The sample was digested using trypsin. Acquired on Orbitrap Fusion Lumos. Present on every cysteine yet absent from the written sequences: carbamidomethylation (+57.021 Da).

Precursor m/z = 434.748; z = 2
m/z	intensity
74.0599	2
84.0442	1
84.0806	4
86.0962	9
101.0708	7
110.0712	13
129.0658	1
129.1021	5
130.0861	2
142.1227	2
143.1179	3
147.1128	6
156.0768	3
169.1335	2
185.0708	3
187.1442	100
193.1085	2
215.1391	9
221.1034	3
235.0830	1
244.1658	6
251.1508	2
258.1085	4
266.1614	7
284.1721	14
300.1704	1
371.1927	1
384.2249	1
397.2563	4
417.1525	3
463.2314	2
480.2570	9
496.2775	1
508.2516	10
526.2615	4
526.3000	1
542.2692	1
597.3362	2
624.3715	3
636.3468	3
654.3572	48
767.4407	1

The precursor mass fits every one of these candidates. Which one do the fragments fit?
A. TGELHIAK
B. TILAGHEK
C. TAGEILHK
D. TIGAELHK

Answer: D
Matched b and y ion counts: 3 for A, 5 for B, 5 for C and 9 for D.

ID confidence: 99%
Ions assigned: y(1) = 147.1128, y(2) = 284.1721, y(3) = 397.2563, y(4) = 526.3000, y(5) = 597.3362, y(6) = 654.3572, y(7) = 767.4407, y(7)++ = 384.2249, b(2) = 215.1391, y(1)-H2O = 129.1021, y(1)-NH3 = 130.0861, y(2)-H2O = 266.1614, y(6)-H2O = 636.3468, a(1) = 74.0599, a(2) = 187.1442, a(3) = 244.1658, internal-GA-CO = 101.0708, internal-GA = 129.0658, internal-LH = 251.1508, internal-GAE = 258.1085, internal-IGAE = 371.1927, E-H2O immonium = 84.0442, K-NH3 immonium = 84.0806, L/I immonium = 86.0962, H immonium = 110.0712